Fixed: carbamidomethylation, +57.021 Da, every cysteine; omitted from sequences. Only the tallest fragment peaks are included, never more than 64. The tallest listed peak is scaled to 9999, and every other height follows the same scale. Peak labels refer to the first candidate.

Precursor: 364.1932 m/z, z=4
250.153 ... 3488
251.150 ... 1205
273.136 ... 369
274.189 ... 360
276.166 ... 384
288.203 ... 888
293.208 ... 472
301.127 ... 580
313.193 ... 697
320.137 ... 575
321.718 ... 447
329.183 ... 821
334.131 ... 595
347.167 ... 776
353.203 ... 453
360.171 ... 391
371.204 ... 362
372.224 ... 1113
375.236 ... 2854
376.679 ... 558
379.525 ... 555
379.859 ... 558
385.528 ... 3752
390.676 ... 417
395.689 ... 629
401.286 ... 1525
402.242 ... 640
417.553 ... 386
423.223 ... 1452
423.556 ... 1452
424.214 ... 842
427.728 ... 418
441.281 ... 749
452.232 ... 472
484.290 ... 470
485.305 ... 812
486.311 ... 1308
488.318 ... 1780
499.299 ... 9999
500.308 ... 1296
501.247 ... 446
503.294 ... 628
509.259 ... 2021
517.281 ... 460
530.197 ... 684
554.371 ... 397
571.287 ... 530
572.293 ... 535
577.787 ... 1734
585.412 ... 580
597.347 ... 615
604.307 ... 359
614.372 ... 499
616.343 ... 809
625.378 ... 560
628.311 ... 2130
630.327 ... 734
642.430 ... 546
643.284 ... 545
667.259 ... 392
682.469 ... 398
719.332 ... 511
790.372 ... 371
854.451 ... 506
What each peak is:
mz,ion
274.189,y2
375.236,y3
488.318,y4
625.378,y5
313.193,y5++
854.451,y7
427.728,y7++
509.259,y8++
577.787,y9++
385.528,y9+++
423.223,y10+++
530.197,internal HYND
423.556,y10+++ 13C
Likeliest peptide: SVIHYNDHITVR (99%)
Modifications: none
Monoisotopic mass: 1452.7474 Da
Cleavages seen: 8 of 11
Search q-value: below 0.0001
Residues whose order the peaks leave open: S1-V2, N6-D7, V11-R12

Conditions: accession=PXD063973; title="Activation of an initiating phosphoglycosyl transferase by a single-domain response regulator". The sample under study is from Myxococcus xanthus DK 1622. Experimental condition: strain: DK1622 background; material: cells. Digestion of the proteins employed trypsin. Instrument: Orbitrap Exploris 480, HCD.